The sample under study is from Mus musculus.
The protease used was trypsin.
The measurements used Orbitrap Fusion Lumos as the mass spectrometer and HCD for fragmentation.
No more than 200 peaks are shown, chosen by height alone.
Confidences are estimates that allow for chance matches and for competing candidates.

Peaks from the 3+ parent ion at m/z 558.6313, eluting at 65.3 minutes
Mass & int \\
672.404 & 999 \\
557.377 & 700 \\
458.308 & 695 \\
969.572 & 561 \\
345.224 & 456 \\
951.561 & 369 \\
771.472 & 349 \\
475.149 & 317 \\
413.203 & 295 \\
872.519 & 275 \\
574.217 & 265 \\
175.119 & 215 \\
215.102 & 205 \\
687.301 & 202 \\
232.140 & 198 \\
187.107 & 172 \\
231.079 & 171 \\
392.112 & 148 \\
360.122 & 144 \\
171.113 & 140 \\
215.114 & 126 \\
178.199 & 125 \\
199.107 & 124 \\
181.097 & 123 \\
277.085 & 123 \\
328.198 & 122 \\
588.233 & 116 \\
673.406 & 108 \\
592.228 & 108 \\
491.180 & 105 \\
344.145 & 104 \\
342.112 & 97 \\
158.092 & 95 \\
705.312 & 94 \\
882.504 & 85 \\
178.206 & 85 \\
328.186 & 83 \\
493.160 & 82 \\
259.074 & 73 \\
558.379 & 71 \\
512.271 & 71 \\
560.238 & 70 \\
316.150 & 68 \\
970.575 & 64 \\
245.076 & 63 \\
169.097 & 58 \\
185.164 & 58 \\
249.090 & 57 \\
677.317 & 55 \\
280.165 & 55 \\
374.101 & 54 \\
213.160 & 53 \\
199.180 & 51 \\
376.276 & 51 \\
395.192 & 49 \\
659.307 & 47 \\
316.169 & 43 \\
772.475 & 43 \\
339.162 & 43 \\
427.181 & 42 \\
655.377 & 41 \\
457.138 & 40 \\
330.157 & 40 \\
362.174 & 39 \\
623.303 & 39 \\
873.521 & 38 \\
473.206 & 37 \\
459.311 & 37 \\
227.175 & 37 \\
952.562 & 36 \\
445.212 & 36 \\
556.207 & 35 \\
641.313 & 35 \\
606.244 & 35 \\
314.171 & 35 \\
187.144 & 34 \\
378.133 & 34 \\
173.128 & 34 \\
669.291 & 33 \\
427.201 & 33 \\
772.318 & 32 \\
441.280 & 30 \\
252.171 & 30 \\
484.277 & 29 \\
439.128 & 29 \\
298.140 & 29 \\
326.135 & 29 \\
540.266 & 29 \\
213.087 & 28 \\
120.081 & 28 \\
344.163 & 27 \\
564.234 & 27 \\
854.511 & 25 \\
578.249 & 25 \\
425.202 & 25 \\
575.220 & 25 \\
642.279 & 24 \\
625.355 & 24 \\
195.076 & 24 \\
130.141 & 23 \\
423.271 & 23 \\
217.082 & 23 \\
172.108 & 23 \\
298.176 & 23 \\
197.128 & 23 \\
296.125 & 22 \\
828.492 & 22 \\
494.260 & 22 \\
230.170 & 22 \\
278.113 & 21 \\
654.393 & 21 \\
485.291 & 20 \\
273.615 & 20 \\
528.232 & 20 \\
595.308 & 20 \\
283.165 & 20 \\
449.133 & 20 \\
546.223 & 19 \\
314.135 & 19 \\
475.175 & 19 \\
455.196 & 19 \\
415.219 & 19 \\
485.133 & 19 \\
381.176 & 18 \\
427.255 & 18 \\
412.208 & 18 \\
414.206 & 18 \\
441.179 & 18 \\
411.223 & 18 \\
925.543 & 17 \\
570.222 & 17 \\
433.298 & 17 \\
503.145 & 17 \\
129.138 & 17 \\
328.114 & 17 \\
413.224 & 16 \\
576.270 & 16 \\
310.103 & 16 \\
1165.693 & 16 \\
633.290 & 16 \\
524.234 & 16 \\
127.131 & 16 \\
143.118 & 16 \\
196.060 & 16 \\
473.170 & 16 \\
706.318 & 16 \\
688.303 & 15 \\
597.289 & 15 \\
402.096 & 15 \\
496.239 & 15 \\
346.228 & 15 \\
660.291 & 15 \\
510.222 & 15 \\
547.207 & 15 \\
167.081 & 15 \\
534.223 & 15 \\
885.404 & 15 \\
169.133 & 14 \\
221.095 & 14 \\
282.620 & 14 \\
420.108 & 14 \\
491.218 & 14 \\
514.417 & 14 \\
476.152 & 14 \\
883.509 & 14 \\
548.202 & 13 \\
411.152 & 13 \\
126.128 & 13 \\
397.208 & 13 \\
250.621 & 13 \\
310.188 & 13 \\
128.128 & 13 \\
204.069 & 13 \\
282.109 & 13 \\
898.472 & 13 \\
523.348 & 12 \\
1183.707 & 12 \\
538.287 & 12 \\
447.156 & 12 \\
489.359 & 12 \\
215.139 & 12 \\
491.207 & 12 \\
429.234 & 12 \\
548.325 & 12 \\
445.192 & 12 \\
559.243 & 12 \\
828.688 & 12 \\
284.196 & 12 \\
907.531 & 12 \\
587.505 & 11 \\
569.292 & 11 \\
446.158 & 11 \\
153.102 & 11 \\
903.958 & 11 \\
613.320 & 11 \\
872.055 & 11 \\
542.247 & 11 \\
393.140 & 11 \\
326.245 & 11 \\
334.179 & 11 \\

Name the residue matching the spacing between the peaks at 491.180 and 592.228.
Measured gap 101.048 versus residue mass 101.048: a match to threonine (T).

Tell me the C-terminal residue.
Arginine (R)

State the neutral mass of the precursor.
The neutral mass is 1672.872 Da, from (m/z − 1.00728) × 3.

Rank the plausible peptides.
VDEM(+15.99)TIPTVDVILGR
Match confidence: 99%
Runners-up: none

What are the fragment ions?
y1+ 175.119, y2+ 232.140, y3+ 345.224, y4+ 458.308, y6+ 672.404, y7+ 771.472, y8+ 872.519, y9+ 969.572, y9++ 485.291, y11+ 1183.707, b2+ 215.102, b3+ 344.145, b4+ 491.180, b5+ 592.228, b6+ 705.312, y1-NH3+ 158.092, y2-NH3+ 215.114, y3-NH3+ 328.198, y4-NH3+ 441.280, y6-H2O+ 654.393, y6-NH3+ 655.377, y8-H2O+ 854.511, y9-H2O+ 951.561, y11-H2O+ 1165.693, b3-H2O+ 326.135, b4-CH4SO+ 427.181, b4-H2O+ 473.170, b5-CH4SO+ 528.232, b5-H2O+ 574.217, b6-CH4SO+ 641.313, b6-H2O+ 687.301, b8-H2O+ 885.404, a2+ 187.107, a3+ 316.150, a5+ 564.234, a6+ 677.317, LG-CO internal 143.118, LG internal 171.113, PT-H2O internal 181.097, VI-CO internal 185.164, TI-CO internal 187.144, TI-H2O internal 197.128, PT internal 199.107, IL-CO internal 199.180, VI internal 213.160, TI internal 215.139, DE-CO internal 217.082, M(+15.99)T-CO internal 221.095, IL internal 227.175, M(+15.99)T-H2O internal 231.079, DE internal 245.076, M(+15.99)T internal 249.090, EM(+15.99)-H2O internal 259.074, EM(+15.99) internal 277.085, PTV-H2O internal 280.165, ILG internal 284.196, PTV internal 298.176, VDV internal 314.171, VIL internal 326.245, DVI internal 328.186, M(+15.99)TI-H2O internal 344.163, EM(+15.99)T-H2O internal 360.122, M(+15.99)TI internal 362.174, DEM(+15.99)-H2O internal 374.101, EM(+15.99)T internal 378.133, DEM(+15.99) internal 392.112, PTVD internal 413.203, TVDV internal 415.219, VDVI internal 427.255, EM(+15.99)TI internal 491.218, DEM(+15.99)T internal 493.160, PTVDV internal 512.271, PTVDVI internal 625.355, reporter 126.128, reporter 127.131, reporter 128.128, reporter 129.138, reporter 130.141, y3+ M+1 346.228, PTVD internal M+1 414.206, y4+ M+1 459.311, b5-H2O+ M+1 575.220, y6+ M+1 673.406, b6-H2O+ M+1 688.303, b6+ M+1 706.318, y7+ M+1 772.475, y8+ M+1 873.521, y9-H2O+ M+1 952.562, y9+ M+1 970.575

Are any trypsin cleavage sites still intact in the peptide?
There are none.